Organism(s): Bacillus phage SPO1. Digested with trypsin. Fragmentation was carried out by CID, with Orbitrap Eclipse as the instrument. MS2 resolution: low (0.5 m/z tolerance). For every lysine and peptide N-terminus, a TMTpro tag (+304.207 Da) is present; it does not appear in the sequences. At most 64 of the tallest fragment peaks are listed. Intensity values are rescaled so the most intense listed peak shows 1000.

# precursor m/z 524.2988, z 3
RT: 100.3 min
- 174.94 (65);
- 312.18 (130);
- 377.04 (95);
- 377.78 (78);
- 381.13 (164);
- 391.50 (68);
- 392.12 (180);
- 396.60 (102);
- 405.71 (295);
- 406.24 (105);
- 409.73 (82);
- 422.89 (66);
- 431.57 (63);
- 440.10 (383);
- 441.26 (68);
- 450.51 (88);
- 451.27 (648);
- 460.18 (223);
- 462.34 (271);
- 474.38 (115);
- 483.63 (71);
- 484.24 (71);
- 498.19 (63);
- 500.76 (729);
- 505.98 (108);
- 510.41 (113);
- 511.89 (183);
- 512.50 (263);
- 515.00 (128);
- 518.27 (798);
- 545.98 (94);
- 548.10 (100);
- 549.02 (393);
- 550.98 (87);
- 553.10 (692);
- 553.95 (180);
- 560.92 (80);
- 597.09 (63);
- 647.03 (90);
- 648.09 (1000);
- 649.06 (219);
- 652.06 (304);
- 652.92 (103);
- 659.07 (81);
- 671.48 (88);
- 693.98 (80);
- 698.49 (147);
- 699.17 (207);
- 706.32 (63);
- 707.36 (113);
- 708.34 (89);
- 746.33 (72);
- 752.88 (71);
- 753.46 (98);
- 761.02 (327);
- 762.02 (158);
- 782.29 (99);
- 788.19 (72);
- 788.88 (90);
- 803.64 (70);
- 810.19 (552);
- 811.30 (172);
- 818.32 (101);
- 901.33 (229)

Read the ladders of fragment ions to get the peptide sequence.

The precursor sits at m/z 524.2988 with charge 3+, so the neutral mass is 1569.875 Da.

Starting from water plus a proton (19.018), the y series reads from the C-terminus:
y1 174.94: +155.92 = R
y3 440.10: +265.16 = maybe H + Q; order not shown
y4 553.10: +113.00 = L/I
y5 652.06: +98.96 = V
y7 810.19: +158.13 = maybe A + S, or G + T; order not shown
The last y ion falls 760.69 short of MH+, which corresponds to a stretch of undetermined residues

b series, read from the N-terminus, starting from a proton (1.007):
b2 549.02: +548.01 = maybe D + E, or F + P, or L/I + M, or M(+15.99) + P, after taking off the terminal +304.21; order not shown
b3 648.09: +99.07 = V
b4 761.02: +112.93 = L/I
b5 818.32: +57.30 = G

From b 818.32, y 652.06 and the neutral mass: 101.51 = T

Partial sequence: [gap 548.01]VLGTVL[gap 265.16]R. I and L are not distinguished.

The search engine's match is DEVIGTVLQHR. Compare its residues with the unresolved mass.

(tmtpro)-DE weighs 548.277, for the gap of 548.01.
QH weighs 265.117, for the gap of 265.16.
Total: 1569.880 Da calculated, 1569.875 Da from the precursor.

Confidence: 99%
Annotated peaks: 174.94 y1+ | 377.04 y6++ | 405.71 y7++ | 409.73 b5++ | 422.89 y3-NH3+ | 440.10 y3+ | 441.26 y3+ iso1 | 451.27 b6-H2O++ | 460.18 b6++ | 462.34 y8++ | 500.76 b7-H2O++ | 511.89 y9++ | 518.27 prec-H2O+++ | 549.02 b2+ | 553.10 y4+ | 553.95 y4+ iso1 | 648.09 b3+ | 649.06 b3+ iso1 | 652.06 y5+ | 652.92 y5+ iso1 | 699.17 b10++ | 761.02 b4+ | 762.02 b4+ iso1 | 810.19 y7+ | 811.30 y7+ iso1 | 818.32 b5+